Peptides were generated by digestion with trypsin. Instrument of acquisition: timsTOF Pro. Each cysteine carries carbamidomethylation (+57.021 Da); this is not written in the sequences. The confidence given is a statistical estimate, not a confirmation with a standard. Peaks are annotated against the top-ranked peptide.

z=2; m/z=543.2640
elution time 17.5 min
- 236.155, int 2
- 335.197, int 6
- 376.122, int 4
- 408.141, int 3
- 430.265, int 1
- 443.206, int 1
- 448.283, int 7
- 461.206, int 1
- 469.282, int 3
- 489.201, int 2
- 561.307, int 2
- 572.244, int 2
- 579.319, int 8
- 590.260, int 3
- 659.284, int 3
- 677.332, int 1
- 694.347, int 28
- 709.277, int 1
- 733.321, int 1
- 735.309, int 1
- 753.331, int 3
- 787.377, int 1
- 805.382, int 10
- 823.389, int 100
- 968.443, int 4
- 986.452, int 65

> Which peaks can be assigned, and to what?
m/z 335.197: y3 +TSK
m/z 448.283: y4 +L
m/z 579.319: y5 +M
m/z 694.347: y6 +D
m/z 823.389: y7 +E
m/z 986.452: y8 +Y
m/z 430.265: y4-H2O
m/z 561.307: y5-H2O
m/z 805.382: y7-H2O
m/z 968.443: y8-H2O
m/z 489.201: b4-H2O
m/z 733.321: b6-H2O
m/z 408.141: YED internal
m/z 461.206: DMLT internal

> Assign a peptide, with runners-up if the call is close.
{"VYEDMLTSK": 0.99}

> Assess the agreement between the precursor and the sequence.
The deviation from the calculated m/z of 543.2628 is +2.2 ppm.

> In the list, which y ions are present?
y3, y4, y5, y6, y7 and y8.

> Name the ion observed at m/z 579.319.
The peak at m/z 579.319 is y5: the last 5 residues (MLTSK), charge 1+.

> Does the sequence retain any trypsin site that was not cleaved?
Count: 0.